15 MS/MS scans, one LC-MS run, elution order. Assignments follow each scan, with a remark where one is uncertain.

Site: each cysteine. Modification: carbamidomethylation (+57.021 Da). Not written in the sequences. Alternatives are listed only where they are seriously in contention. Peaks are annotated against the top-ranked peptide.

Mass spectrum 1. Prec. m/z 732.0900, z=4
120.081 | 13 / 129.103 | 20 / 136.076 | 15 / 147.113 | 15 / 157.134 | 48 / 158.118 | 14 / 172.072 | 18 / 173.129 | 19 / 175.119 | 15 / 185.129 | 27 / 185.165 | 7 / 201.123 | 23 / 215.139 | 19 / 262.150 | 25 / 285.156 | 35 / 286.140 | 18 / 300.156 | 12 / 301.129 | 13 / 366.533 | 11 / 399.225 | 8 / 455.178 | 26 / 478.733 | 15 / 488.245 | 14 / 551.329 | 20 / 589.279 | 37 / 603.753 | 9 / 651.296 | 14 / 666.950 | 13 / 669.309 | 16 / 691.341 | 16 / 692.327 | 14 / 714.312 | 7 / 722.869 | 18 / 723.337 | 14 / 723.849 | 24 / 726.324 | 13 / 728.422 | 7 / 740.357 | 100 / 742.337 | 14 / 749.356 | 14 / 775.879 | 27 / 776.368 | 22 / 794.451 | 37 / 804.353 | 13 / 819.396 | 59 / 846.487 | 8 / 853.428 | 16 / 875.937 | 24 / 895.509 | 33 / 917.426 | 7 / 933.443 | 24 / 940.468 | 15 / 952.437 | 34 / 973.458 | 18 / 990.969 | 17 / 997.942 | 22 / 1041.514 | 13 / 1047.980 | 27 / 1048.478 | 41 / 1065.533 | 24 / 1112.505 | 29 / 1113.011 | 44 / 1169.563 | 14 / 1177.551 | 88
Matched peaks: y1 +R (175.119), y2 +S (262.150), y4 +PE (488.245), y6 +FN (749.356), y13^2 (740.357), y14^2 +A (775.879), y15^2 +S (819.396), y16^2 +L (875.937), y17^2 +D (933.443), y18^2 +D (990.969), y19^2 +N[Deamidated] (1048.478), y20^2 +E (1113.011), y20^3 (742.337), b2 +AL (185.129), b3 +D (300.156), b21^3 (726.324), a2 (157.134), imm(F) (120.081)
Peptide candidates:
- ALDSNSLEN[Deamidated]DDLSAPGREPGHFNPESR: 0.60
- ALDSN[Deamidated]SLENDDLSAPGREPGHFNPESR: 0.30
- ALDSNSLENDDLSAPGREPGHFNPESR with an M+1 precursor: 0.05
Organism: Homo sapiens

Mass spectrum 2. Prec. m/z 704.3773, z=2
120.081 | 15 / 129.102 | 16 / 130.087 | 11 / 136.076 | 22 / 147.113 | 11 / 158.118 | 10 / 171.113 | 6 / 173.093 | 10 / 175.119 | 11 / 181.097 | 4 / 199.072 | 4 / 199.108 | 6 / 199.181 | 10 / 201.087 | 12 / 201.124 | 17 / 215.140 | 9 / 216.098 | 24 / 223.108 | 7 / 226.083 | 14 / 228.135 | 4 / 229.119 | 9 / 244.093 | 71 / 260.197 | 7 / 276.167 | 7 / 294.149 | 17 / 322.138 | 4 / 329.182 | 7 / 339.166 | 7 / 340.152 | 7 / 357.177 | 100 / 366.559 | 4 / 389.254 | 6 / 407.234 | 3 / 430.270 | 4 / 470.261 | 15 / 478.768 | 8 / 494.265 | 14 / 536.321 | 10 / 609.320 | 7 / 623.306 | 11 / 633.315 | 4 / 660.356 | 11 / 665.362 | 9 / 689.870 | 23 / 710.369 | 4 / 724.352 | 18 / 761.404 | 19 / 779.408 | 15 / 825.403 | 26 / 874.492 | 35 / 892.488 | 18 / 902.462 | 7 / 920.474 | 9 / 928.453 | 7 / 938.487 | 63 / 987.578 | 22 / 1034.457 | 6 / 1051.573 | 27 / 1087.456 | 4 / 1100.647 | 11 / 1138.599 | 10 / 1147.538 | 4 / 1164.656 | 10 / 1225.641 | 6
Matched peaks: y1 +K (147.113), y2 +M[Oxidation] (294.149), y3 +I (407.234), y4 +S (494.265), y5 +E (623.306), y6 +T (724.352), y7 +T (825.403), y8 +L (938.487), y9 +I (1051.573), y10 +L (1164.656), b2 +NE (244.093), b3 +L (357.177), b4 +I (470.261), y1-H2O (129.102), y1-NH3 (130.087), y4-CH4SO (430.270), y6-CH4SO (660.356), y7-CH4SO (761.404), y8-CH4SO (874.492), y8-H2O (920.474), y9-CH4SO (987.578), b2-H2O (226.083), b3-H2O (339.166), b3-NH3 (340.152), a2 (216.098), a3 (329.182), internal SI (201.124), internal LT (215.140)
Peptide candidates:
- NELILTTESIM[Oxidation]K: 0.99
PTMs: oxidation on M11
Organism: Homo sapiens

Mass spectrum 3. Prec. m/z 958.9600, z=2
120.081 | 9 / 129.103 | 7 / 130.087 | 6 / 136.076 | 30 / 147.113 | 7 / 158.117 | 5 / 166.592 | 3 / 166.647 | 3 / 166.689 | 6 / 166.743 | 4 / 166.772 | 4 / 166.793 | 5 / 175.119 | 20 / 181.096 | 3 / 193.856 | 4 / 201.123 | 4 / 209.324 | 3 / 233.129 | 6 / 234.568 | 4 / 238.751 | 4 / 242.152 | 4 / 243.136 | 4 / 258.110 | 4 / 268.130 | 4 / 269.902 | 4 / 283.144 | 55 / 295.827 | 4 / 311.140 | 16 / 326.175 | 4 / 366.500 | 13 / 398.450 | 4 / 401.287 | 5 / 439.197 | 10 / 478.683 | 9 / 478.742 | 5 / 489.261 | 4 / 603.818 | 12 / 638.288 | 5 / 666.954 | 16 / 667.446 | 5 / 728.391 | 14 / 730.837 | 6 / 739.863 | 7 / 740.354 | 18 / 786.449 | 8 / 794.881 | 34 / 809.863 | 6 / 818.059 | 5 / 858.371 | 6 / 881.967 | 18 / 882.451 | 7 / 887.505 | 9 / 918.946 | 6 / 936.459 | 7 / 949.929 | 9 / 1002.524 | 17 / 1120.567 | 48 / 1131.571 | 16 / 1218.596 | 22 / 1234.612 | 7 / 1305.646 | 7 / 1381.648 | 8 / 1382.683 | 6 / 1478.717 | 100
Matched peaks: y1 +R (175.119), y3 +II (401.287), y6 +QQQ[Deamidated] (786.449), y7 +T (887.505), y8 +D (1002.524), y9 +E (1131.571), y10 +S (1218.596), y11 +Y (1381.648), y12 +P (1478.717), y12^2 (739.863), b2 +FY (311.140), b3 +Q (439.197), y13-H2O^2 (794.881), a2 (283.144), internal Q[Deamidated]I (243.136), internal QQ[Deamidated] (258.110), imm(F) (120.081), imm(Y) (136.076)
Peptide candidates:
- FYQPYSEDTQQQ[Deamidated]IIR: 0.40
- FYQPYSEDTQQ[Deamidated]QIIR: 0.30
- FYQPYSEDTQ[Deamidated]QQIIR: 0.25
The peaks do not settle the modification site.
Organism: Homo sapiens

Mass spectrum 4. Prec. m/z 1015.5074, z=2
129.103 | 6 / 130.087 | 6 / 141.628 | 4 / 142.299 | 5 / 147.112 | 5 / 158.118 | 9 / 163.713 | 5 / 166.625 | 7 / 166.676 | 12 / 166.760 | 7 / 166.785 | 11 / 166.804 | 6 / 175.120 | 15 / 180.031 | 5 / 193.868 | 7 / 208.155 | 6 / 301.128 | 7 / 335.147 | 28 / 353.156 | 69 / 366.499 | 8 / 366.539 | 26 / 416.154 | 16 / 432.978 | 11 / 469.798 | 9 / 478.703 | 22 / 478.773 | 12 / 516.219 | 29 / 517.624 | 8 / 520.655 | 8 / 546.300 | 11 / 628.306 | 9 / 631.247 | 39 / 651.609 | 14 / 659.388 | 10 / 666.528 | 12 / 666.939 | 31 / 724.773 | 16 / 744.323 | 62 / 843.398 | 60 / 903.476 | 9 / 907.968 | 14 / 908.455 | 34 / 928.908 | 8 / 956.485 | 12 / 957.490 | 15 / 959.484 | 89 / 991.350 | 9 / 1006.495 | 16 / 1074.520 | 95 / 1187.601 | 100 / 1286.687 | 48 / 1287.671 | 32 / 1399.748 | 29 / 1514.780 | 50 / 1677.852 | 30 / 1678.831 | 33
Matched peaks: y1 +R (175.120), y6 (546.300), y7 +I (659.388), y10 +GNE (959.484), y11 +N[Deamidated] (1074.520), y12 +L (1187.601), y13 +V (1286.687), y14 +L (1399.748), y15 +D (1514.780), y16 +Y (1677.852), y17^2 +H (907.968), b3 +SQH (353.156), b4 +Y (516.219), b5 +D (631.247), b6 +L (744.323), b7 +V (843.398), b8 +L (956.485), b3-H2O (335.147), p-H2O^2 (1006.495), internal HY (301.128), internal HYD (416.154)
Peptide candidates:
- SQHYDLVLN[Deamidated]GNEIGGGSIR: 0.99
PTMs: deamidation on N9
Organism: Homo sapiens

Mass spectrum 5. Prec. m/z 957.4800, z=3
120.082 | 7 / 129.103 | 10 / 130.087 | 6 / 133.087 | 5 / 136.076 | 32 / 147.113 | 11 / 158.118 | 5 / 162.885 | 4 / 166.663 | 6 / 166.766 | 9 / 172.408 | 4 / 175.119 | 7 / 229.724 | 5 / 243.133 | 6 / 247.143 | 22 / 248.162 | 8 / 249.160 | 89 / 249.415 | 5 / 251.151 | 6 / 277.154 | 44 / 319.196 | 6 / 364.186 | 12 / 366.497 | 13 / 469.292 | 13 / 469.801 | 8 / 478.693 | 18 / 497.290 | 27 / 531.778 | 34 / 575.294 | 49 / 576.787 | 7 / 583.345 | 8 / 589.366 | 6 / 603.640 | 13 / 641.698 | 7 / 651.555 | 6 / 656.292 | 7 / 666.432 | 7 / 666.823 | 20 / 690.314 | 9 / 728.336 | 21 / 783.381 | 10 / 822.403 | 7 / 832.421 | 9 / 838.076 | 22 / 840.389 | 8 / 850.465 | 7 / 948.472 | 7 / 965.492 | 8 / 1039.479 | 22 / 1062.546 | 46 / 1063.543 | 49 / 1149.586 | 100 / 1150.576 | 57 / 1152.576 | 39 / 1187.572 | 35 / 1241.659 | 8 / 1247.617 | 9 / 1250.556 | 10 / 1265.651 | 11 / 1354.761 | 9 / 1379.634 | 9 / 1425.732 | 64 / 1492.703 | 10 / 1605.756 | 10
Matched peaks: y1 +K (147.113), y2 +T (248.162), y3 +A (319.196), y7 (783.381), y11 (1250.556), y12 +E (1379.634), y12^2 (690.314), y13 +I (1492.703), y14 +I (1605.756), y21^2 (1187.572), b2 +FV (247.143), b4 +IH (497.290), b9 (1039.479), b10 +L (1152.576), b10^2 (576.787), b11 +I (1265.651), y1-H2O (129.103), y1-NH3 (130.087), b11-H2O (1247.617), a4 (469.292), internal PESN[Deamidated]NL (656.292), imm(F) (120.082), imm(Y) (136.076)
Peptide candidates:
- FVIHPESN[Deamidated]NLIIIETDHNAYTEATK: 0.50
- FVIHPESNN[Deamidated]LIIIETDHNAYTEATK: 0.50
The peaks do not settle the modification site.
Organism: Homo sapiens

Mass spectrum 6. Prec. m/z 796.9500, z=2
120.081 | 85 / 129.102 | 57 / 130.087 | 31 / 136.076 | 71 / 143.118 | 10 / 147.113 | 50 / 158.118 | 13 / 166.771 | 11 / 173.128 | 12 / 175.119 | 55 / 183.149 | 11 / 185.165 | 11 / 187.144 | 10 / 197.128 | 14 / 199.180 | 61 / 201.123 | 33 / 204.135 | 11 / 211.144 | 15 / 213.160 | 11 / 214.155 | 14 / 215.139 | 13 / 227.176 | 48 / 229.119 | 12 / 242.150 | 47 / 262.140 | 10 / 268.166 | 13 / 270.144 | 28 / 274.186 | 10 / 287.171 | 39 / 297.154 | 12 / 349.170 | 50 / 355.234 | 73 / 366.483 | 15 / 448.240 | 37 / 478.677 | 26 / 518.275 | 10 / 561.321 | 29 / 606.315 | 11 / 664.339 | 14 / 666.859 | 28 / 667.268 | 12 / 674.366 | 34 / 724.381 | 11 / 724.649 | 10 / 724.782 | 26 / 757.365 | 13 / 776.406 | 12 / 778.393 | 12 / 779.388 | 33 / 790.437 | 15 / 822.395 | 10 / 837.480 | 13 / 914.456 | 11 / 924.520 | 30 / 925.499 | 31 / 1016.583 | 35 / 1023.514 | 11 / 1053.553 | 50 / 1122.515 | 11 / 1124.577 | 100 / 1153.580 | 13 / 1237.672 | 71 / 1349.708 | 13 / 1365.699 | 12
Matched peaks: y1 +K (147.113), y2 +D (262.140), y3 +S (349.170), y4 +V (448.240), y5 +I (561.321), y7 +YL (837.480), y8 +S (924.520), y9 +E (1053.553), y10 +A (1124.577), y11 +I (1237.672), b2 +IL (227.176), b3 +Q (355.234), y1-H2O (129.102), y1-NH3 (130.087), y9-H2O^2 (518.275), y12-H2O^2 (674.366), a2 (199.180), internal IV-CO (185.165), internal IV (213.160), internal LQ-CO (214.155), internal LQ (242.150), imm(Y) (136.076)
Peptide candidates:
- ILQIAESYLIVSDK with an M+1 precursor: 0.90
PTMs: none
Organism: Homo sapiens

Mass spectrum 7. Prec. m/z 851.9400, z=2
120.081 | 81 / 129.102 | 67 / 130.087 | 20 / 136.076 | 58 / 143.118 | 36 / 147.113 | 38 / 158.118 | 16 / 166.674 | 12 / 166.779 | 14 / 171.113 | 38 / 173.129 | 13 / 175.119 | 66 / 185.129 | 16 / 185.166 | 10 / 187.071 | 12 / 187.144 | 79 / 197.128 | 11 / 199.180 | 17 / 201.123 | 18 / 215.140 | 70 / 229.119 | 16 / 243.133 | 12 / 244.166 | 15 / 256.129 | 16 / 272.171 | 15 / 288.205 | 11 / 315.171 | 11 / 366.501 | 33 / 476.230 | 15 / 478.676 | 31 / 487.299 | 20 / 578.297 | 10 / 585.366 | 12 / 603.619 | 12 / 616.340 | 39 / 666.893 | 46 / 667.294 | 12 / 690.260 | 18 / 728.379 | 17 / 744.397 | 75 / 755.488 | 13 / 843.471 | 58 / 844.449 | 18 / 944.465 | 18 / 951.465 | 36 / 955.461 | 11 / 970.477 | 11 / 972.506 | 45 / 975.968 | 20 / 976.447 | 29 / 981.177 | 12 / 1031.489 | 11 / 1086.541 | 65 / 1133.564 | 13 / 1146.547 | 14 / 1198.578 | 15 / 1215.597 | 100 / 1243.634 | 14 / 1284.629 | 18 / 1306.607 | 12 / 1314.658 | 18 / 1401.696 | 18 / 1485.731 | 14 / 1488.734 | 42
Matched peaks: y1 +R (175.119), y4 +ALQ (487.299), y5 +E (616.340), y6 +Q (744.397), y7 +V (843.471), y8 +E (972.506), y9 +N (1086.541), y10 +Q[Deamidated] (1215.597), y11 +V (1314.658), y12 +S (1401.696), y13 +S (1488.734), b2 +TL (215.140), b2-H2O (197.128), b11-H2O (1198.578), a2 (187.144), internal LS-CO (173.129), internal AL (185.129), internal LS (201.123), internal VQ[Deamidated] (229.119)
Peptide candidates:
- TLSSVQ[Deamidated]NEVQEALQR: 0.95
PTMs: deamidation on Q6
Organism: Homo sapiens

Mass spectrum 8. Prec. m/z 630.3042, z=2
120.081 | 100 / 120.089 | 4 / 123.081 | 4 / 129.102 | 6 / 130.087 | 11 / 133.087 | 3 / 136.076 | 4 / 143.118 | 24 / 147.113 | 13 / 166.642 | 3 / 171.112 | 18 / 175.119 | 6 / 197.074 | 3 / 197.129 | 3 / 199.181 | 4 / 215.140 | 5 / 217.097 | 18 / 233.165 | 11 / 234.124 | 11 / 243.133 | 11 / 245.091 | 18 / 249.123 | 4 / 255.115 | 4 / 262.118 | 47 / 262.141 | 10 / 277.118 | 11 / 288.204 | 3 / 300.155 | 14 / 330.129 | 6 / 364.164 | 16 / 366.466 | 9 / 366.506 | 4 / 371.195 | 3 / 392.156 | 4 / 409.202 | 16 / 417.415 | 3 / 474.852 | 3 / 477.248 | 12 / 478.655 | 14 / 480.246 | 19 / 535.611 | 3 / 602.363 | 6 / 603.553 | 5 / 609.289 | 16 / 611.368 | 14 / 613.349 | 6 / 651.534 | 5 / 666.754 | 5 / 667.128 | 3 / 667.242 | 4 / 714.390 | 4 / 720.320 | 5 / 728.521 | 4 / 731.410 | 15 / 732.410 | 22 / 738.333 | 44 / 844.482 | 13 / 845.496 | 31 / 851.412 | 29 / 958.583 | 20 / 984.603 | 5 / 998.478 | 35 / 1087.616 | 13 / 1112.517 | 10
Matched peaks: y1 +K (147.113), y2 +D (262.141), y3 +F (409.202), y4 +A (480.246), y5 +Q[Deamidated] (609.289), y6 +E (738.333), y7 +L (851.412), y9 +NF (1112.517), b2 +FN (262.118), b8 (998.478), y1-H2O (129.102), y1-NH3 (130.087), y6-H2O (720.320), b2-NH3 (245.091), b3-NH3 (392.156), a2 (234.124), internal LE-CO (215.140), internal LE (243.133), internal EQ[Deamidated]A (330.129), imm(F) (120.081)
Peptide candidates:
- FNFLEQ[Deamidated]AFDK: 0.99
PTMs: deamidation on Q6
Organism: Homo sapiens

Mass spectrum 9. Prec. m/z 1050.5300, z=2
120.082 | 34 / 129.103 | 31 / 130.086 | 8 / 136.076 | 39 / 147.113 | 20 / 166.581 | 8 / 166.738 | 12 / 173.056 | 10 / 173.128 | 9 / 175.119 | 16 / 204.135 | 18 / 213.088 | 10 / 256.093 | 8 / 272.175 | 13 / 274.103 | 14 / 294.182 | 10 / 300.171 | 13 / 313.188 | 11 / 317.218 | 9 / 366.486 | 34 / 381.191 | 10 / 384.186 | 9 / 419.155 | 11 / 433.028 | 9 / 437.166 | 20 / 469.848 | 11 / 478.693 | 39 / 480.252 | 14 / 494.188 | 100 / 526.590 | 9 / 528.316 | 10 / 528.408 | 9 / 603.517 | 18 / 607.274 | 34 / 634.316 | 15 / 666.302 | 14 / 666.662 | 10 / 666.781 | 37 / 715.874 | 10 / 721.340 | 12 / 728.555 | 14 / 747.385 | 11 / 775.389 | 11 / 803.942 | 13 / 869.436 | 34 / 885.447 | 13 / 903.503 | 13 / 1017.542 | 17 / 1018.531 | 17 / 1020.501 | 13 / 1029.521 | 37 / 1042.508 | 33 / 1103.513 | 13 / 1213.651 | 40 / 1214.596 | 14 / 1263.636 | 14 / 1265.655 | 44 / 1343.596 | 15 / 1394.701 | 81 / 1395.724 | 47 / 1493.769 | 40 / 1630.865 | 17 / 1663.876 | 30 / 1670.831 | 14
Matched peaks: y1 +K (147.113), y2 +F (294.182), y5 +PNE (634.316), y7 +LR (903.503), y8 +N (1017.542), y10 +TF (1265.655), y11 +E (1394.701), y12 +V (1493.769), y12^2 (747.385), y13^2 +L (803.942), y14 +G (1663.876), b1 +[Carbamyl]-E (173.056), b2 +T (274.103), b3 +Y (437.166), b4 +G (494.188), b5 +L (607.274), y1-H2O (129.103), y1-NH3 (130.086), b2-H2O (256.093), b3-H2O (419.155), imm(F) (120.082), imm(Y) (136.076)
Peptide candidates:
- [Carbamyl]-ETYGLVETFNLRPNEFK: 0.99
PTMs: carbamylation on the N-terminus
Organism: Homo sapiens

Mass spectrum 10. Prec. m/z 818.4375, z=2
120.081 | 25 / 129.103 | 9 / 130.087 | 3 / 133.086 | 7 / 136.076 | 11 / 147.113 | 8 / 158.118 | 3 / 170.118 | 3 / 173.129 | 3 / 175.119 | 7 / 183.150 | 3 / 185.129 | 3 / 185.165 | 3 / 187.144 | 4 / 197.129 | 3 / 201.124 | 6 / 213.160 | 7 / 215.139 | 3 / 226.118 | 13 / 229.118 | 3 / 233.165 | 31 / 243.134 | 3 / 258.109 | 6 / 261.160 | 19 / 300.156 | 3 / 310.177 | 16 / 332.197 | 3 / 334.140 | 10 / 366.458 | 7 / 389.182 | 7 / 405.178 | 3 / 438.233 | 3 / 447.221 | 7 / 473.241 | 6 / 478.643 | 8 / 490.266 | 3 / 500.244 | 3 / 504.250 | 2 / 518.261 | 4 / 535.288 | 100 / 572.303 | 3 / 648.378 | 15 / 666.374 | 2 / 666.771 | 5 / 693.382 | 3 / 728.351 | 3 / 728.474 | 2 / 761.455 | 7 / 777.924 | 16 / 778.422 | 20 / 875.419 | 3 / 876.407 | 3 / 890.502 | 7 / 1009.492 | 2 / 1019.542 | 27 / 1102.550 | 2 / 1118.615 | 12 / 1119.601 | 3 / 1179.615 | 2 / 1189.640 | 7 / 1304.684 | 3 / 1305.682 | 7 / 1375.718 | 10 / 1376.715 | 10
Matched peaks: y1 +K (147.113), y2 +Y (310.177), y3 +Q (438.233), y4 +P (535.288), y5 +L (648.378), y6 +L (761.455), y7 +E (890.502), y8 +Q[Deamidated] (1019.542), y9 +V (1118.615), y10 +A (1189.640), y11 +D (1304.684), y12 +A (1375.718), b2 +LF (261.160), b3 +A (332.197), b4 +D (447.221), b5 +A (518.261), b8 +VQ[Deamidated]E (875.419), y1-H2O (129.103), y1-NH3 (130.087), b5-H2O (500.244), b7-H2O (728.351), a2 (233.165), a5 (490.266), internal VQ[Deamidated]-CO (201.124), internal EL-CO (215.139), internal PQ (226.118), internal VQ[Deamidated] (229.118), internal EL (243.134), internal ADA (258.109), internal AVQ[Deamidated] (300.156), internal FAD (334.140), internal PQY (389.182), internal FADA (405.178), imm(F) (120.081), imm(Y) (136.076), y12 isotope (1376.715)
Peptide candidates:
- LFADAVQ[Deamidated]ELLPQYK: 0.99
PTMs: deamidation on Q7
Organism: Homo sapiens

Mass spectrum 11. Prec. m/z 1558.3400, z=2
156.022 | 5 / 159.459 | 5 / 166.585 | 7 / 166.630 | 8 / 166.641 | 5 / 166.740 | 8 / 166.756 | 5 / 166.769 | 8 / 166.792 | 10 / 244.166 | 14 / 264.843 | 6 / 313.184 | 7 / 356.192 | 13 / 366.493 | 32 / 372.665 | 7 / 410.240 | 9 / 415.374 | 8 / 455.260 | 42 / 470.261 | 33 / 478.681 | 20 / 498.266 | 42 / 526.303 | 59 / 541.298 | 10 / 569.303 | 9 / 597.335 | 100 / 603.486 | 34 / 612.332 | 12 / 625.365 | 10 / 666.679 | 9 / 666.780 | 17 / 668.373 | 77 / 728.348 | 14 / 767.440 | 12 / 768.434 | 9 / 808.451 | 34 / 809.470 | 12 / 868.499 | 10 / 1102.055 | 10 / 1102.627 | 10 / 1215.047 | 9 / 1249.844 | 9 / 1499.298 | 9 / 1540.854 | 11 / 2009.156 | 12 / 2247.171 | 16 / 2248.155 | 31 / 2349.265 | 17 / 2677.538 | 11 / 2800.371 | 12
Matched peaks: y2 +PK (244.166), y4 +PE (470.261), y5 +A (541.298), y6 +A (612.332), y8 +PV (808.451), y23 (2247.171), b4 (313.184), b6 +AA (455.260), b7 +A (526.303), b8 +A (597.335), b9 +A (668.373), b10 +V (767.440), y23 isotope (2248.155)
Peptide candidates:
- AVAAAAAAAVTPAAIAAATTTLAQEEPVAAPEPK with an M+1 precursor: 0.75
- AVAAAAAAAVTPAAIAAATTTLAQ[Deamidated]EEPVAAPEPK: 0.15
The extra dalton could be deamidation or an isotope peak.
Organism: Homo sapiens

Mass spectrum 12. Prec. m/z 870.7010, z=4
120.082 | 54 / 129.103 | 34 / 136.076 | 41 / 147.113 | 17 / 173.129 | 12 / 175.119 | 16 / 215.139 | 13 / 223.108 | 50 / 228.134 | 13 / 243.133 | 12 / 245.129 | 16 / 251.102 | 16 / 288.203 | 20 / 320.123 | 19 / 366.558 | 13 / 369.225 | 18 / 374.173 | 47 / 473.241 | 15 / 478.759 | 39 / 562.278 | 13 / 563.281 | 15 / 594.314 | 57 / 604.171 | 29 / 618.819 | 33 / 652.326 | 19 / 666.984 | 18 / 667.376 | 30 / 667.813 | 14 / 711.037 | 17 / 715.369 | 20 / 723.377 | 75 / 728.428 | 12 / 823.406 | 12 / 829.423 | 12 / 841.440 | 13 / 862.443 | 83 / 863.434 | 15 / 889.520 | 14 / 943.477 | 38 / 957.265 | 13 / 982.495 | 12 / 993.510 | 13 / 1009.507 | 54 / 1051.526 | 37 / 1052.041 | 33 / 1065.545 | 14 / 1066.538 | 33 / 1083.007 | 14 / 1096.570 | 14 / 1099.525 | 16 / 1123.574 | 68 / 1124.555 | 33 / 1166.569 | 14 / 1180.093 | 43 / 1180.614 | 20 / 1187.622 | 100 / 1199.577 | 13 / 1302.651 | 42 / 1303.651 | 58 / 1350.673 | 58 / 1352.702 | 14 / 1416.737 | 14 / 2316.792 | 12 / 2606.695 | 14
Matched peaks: y1 +K (147.113), y10 (1187.622), y10^2 (594.314), y11 +D (1302.651), y14^2 +LQ[Deamidated]I (829.423), y16^2 +EV (943.477), y18^2 +PF (1065.545), b2 +LT (215.139), b8 (862.443), b9 +F (1009.507), b10 +N (1123.574), b10^2 (562.278), b11^2 +L (618.819), b12 +N (1350.673), y1-H2O (129.103), b13-H2O^2 (715.369), internal SY-CO (223.108), internal NL (228.134), internal LQ[Deamidated] (243.133), internal PF (245.129), internal SY (251.102), internal PFE (374.173), internal PFEV (473.241), imm(F) (120.082), imm(Y) (136.076), y11 isotope (1303.651)
Peptide candidates:
- LTRPGSSYFNLNPFEVLQ[Deamidated]IDPEVTDEEIKK: 0.85
PTMs: deamidation on Q18
Organism: Homo sapiens

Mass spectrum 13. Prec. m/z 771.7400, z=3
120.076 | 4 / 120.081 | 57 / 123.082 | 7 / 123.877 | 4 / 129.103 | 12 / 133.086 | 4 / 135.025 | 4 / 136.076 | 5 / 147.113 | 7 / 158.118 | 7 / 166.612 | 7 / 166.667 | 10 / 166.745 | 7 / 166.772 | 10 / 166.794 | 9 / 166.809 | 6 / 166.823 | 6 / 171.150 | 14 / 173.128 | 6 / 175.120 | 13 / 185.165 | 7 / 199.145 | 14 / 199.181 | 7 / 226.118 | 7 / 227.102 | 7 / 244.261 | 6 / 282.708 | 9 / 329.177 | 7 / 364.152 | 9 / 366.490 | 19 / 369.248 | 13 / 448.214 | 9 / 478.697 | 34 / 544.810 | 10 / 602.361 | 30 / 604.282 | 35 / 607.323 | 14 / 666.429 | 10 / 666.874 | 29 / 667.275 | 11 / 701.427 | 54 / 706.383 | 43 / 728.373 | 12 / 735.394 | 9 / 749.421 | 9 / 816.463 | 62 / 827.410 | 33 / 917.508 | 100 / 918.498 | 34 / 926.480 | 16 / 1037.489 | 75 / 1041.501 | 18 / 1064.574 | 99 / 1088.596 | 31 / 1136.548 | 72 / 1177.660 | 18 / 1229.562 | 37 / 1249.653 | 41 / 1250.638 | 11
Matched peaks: y1 +R (175.120), y5 (602.361), y6 +V (701.427), y7 +D (816.463), y8 +T (917.508), y9 +F (1064.574), y10 +I (1177.660), b5 (607.323), b6 +V (706.383), b9 +SEN[Deamidated] (1037.489), b10 +V (1136.548), b11 +I (1249.653), a3 (329.177), internal FTD (364.152), imm(F) (120.081)
Peptide candidates:
- ENILHVSEN[Deamidated]VIFTDVNSILR: 0.95
PTMs: deamidation on N9
Organism: Homo sapiens

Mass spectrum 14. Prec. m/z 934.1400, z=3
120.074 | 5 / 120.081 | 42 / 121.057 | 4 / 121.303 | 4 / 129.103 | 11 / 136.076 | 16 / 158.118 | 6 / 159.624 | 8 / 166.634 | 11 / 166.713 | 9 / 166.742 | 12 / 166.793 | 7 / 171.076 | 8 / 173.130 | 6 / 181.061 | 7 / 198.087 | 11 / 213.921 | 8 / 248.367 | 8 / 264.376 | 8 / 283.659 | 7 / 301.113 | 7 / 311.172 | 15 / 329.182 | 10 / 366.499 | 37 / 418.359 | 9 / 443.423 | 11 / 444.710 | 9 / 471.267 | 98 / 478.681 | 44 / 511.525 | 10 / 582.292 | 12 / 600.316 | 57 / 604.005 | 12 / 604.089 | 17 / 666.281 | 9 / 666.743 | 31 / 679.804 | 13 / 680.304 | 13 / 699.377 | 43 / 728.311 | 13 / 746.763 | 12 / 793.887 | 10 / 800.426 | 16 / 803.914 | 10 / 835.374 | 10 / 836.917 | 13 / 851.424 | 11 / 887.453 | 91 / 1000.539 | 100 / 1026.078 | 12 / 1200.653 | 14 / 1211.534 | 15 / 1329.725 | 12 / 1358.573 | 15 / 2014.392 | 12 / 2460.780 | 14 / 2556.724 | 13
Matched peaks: y4 (471.267), y5 +E (600.316), y6 +V (699.377), y7 +T (800.426), y8 +S (887.453), y9 +I (1000.539), y11 +SI (1200.653), b11 (1211.534), y5-H2O (582.292), internal IQS-H2O (311.172), internal IQS (329.182), imm(F) (120.081), imm(Y) (136.076)
Peptide candidates:
- VFQSSANYAENFIQSIISTVEPAQR with an M+1 precursor: 0.85
PTMs: none
Organism: Homo sapiens

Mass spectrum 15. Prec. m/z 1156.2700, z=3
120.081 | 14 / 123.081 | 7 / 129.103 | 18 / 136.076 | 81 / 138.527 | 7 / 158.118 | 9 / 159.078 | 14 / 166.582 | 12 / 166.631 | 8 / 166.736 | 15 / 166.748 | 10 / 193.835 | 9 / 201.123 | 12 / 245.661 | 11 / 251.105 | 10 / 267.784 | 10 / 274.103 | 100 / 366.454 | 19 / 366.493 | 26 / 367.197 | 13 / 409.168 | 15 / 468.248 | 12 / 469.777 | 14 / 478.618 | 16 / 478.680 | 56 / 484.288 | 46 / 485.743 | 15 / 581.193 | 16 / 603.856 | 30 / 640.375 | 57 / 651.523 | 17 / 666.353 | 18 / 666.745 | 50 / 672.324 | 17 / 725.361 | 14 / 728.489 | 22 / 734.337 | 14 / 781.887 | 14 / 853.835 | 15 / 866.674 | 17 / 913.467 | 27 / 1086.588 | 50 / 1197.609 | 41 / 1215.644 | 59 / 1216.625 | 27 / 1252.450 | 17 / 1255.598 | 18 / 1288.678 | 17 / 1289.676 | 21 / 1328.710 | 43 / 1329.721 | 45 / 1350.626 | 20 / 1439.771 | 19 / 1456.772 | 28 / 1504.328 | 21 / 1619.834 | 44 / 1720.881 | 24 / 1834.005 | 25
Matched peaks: y4 (484.288), y6 +GV (640.375), y10 (1086.588), y11 +E (1215.644), y12 +L (1328.710), y13 +Q (1456.772), y14 +Y (1619.834), y15 +T (1720.881), y16 +L (1834.005), b2 +TG (159.078), b3 +D (274.103), b7 (734.337), y1-H2O (129.103), y11-H2O (1197.609), y13-NH3 (1439.771), internal SL (201.123), imm(F) (120.081), imm(Y) (136.076), y12 isotope (1329.721)
Peptide candidates:
- TGDYPSLSATDIQVLALTYQLEAEFVGVSHLK with an M+1 precursor: 0.80
- TGDYPSLSATDIQ[Deamidated]VLALTYQLEAEFVGVSHLK: 0.10
The extra dalton could be deamidation or an isotope peak.
Organism: Homo sapiens

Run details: The sample was prepared from Homo sapiens. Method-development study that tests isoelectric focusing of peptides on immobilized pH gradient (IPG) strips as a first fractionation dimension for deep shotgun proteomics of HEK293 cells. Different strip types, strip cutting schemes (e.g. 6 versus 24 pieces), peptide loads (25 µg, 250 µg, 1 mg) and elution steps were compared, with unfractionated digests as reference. The sample: run type: fraction series; strain: HEK293; material: cells; dose: 25 µg peptide; fraction: 02. Proteins were digested with trypsin. Precursors were fragmented using HCD.